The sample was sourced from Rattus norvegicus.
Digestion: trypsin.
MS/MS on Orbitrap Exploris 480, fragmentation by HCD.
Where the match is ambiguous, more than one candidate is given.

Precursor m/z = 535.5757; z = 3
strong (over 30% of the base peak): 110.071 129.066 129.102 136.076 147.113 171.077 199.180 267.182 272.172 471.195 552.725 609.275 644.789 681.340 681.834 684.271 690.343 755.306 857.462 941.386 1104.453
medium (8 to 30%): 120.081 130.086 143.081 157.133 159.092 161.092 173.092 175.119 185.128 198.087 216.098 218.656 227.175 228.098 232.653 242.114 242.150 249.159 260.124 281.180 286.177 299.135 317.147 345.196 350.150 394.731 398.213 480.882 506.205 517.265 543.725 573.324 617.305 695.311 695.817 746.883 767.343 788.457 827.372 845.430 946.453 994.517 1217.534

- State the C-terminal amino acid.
  Residue: lysine (K).

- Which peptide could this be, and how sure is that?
  1. AGSTALYWAC[Methylthio]HGGHK 99%

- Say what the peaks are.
  - 941.39: y8
- 136.08: Y immonium
- 755.31: y7
- 129.07: b2
- 147.11: y1
- 552.73: y9^2
- 1104.45: y9
- 644.79: y11^2
- 609.28: y10^2
- 129.10: y1-H2O
- 684.27: y6
- 471.20: y8^2
- 110.07: H immonium
- 130.09: y1-NH3
- 159.09: W immonium
- 242.11: STA-H2O internal
- 299.14: b4-H2O
- 173.09: TA internal
- 398.21: y4
- 216.10: b3
- 157.13: AL-CO internal
- 185.13: AL internal
- 695.82: y12^2 13C
- 198.09: b3-H2O
- 695.31: y12^2
- 767.34: y14^2
- 350.15: YW internal
- 317.15: b4
- 286.18: TAL internal
- 1217.53: y10
- 260.12: STA internal